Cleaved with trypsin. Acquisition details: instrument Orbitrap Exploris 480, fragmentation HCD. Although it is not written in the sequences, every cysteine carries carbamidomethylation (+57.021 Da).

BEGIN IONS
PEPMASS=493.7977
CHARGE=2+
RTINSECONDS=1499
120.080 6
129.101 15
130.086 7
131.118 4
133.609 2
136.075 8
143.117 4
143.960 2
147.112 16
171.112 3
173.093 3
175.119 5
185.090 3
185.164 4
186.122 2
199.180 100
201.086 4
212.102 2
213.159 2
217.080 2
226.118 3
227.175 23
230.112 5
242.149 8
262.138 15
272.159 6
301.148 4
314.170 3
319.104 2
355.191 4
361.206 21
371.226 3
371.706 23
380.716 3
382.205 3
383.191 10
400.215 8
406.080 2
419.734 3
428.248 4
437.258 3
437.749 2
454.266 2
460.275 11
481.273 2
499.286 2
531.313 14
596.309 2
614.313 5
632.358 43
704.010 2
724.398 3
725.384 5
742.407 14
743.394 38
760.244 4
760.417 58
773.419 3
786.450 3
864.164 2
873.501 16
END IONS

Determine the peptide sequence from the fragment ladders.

The neutral mass is 985.581 Da for the 2+ precursor at m/z 493.7977.

The y series is read from the C-terminus and starts from water plus a proton (19.018):
y1 147.112: +128.094 = K
y2 262.138: +115.026 = D
y3 361.206: +99.068 = V
y4 460.275: +99.069 = V
y5 531.313: +71.038 = A
y6 632.358: +101.045 = T
y7 760.417: +128.059 = Q
y8 873.501: +113.084 = L/I
Delta (MH+ - last y): 113.09 = L/I

Sequence matched: LLQTAVVDK (theoretical mass 985.581 Da). The mass differences alone cannot distinguish L from I.

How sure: 0.99
Annotation:
199.180,a2
760.417,y7
632.358,y6
743.394,y7-NH3
371.706,y7-H2O(2+)
227.175,b2
361.206,y3
147.112,y1
873.501,y8
129.101,y1-H2O
262.138,y2
742.407,y7-H2O
531.313,y5
460.275,y4
400.215,internal QTAV
242.149,internal LQ
130.086,y1-NH3
272.159,internal TAV
230.112,internal QT
301.148,internal QTA
428.248,y8-H2O(2+)
143.117,internal AV-CO
173.093,internal TA
437.258,y8(2+)
171.112,internal AV
380.716,y7(2+)
371.226,internal TAVV
314.170,internal VVD
212.102,internal QT-H2O